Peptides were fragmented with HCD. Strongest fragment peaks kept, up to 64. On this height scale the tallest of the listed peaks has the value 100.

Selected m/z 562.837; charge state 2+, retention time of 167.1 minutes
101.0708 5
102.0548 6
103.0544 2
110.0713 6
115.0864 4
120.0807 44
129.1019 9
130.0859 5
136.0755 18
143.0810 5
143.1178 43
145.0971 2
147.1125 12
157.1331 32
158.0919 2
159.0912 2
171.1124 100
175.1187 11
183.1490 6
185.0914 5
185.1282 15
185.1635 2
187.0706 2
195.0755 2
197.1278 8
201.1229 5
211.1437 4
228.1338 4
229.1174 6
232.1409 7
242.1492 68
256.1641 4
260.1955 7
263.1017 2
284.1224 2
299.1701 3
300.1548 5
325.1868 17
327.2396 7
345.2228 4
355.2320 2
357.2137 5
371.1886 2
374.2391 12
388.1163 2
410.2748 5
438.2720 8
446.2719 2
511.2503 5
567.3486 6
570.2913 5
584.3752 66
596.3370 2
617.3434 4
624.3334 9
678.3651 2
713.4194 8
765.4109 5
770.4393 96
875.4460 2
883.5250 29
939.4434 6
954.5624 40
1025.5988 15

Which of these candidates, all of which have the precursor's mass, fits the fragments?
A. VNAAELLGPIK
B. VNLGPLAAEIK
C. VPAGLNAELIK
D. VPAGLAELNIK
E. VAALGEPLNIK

Best fit: E

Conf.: high
Fragment assignments:
ion	m/z
y(1)	147.11
y(2)	260.20
y(3)	374.24
y(5)	584.38
y(6)	713.42
y(6)²⁺	357.21
y(7)	770.44
y(8)	883.53
y(9)	954.56
y(10)	1025.60
b(2)	171.11
b(3)	242.15
b(4)	355.23
y(1)-H2O	129.10
y(1)-NH3	130.09
y(5)-NH3	567.35
a(2)	143.12
a(4)	327.24
internal-AA-CO	115.09
internal-AA	143.08
internal-AL-CO	157.13
internal-PL-CO	183.15
internal-AL	185.13
internal-GE	187.07
internal-PL	211.14
internal-LN	228.13
internal-AAL	256.16
internal-GEP	284.12
internal-LGE	300.15
internal-PLN	325.19
internal-PLNI	438.27
imm E	102.05